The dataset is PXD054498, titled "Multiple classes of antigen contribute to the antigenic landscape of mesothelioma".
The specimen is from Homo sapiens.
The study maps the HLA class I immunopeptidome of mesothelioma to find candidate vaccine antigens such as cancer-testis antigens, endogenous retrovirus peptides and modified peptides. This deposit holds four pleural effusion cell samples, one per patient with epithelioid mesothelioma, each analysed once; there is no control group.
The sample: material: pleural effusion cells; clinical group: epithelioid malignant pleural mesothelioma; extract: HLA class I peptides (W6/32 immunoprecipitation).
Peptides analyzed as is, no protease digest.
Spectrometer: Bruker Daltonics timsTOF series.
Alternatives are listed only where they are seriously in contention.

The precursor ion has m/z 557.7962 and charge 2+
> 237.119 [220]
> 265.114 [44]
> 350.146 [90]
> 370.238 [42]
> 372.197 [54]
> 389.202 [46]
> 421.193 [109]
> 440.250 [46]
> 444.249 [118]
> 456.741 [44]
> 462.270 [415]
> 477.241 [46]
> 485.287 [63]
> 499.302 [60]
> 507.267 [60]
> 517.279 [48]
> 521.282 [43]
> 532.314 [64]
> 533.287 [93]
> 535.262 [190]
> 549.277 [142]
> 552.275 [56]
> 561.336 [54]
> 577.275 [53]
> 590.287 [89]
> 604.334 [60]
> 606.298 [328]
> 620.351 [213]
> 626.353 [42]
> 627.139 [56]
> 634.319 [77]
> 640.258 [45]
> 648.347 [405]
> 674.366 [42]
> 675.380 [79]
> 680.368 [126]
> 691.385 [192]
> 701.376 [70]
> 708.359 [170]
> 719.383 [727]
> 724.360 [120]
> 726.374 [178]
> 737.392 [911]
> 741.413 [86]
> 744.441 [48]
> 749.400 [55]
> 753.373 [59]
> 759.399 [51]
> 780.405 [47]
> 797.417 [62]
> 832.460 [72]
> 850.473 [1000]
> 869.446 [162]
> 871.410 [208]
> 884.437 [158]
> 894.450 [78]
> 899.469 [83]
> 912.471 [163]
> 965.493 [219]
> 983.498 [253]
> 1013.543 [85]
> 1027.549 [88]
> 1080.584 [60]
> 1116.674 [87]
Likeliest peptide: TYLGKYWAI, probability 0.99
Calculated monoisotopic mass: 1113.5859 Da
Explained intensity: 49%
Bonds covered: 8 of 8
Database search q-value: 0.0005
Protein match: T-complex protein 1 subunit theta (CCT8, P50990)
Taxon: Homo sapiens
Precursor neutral mass: 1113.578 Da
Annotation:
> 237.119 [220] "a2"
> 265.114 [44] "b2"
> 350.146 [90] "int. YW"
> 370.238 [42] "?"
> 372.197 [54] "?"
> 389.202 [46] "y3"
> 421.193 [109] "?"
> 440.250 [46] "?"
> 444.249 [118] "?"
> 456.741 [44] "b7^2"
> 462.270 [415] "int. YLGK"
> 477.241 [46] "?"
> 485.287 [63] "?"
> 499.302 [60] "?"
> 507.267 [60] "y8^2"
> 517.279 [48] "?"
> 521.282 [43] "?"
> 532.314 [64] "?"
> 533.287 [93] "?"
> 535.262 [190] "int. GKYW"
> 549.277 [142] "prec-NH3^2"
> 552.275 [56] "y4"
> 561.336 [54] "?"
> 577.275 [53] "?"
> 590.287 [89] "?"
> 604.334 [60] "?"
> 606.298 [328] "?"
> 620.351 [213] "?"
> 626.353 [42] "?"
> 627.139 [56] "?"
> 634.319 [77] "?"
> 640.258 [45] "?"
> 648.347 [405] "?"
> 674.366 [42] "?"
> 675.380 [79] "?"
> 680.368 [126] "y5"
> 691.385 [192] "?"
> 701.376 [70] "?"
> 708.359 [170] "b6-H2O"
> 719.383 [727] "?"
> 724.360 [120] "?"
> 726.374 [178] "b6"
> 737.392 [911] "y6"
> 741.413 [86] "?"
> 744.441 [48] "?"
> 749.400 [55] "?"
> 753.373 [59] "?"
> 759.399 [51] "?"
> 780.405 [47] "?"
> 797.417 [62] "?"
> 832.460 [72] "?"
> 850.473 [1000] "y7"
> 869.446 [162] "?"
> 871.410 [208] "?"
> 884.437 [158] "?"
> 894.450 [78] "b7-H2O"
> 899.469 [83] "?"
> 912.471 [163] "b7"
> 965.493 [219] "b8-H2O"
> 983.498 [253] "b8"
> 1013.543 [85] "y8"
> 1027.549 [88] "?"
> 1080.584 [60] "?"
> 1116.674 [87] "?"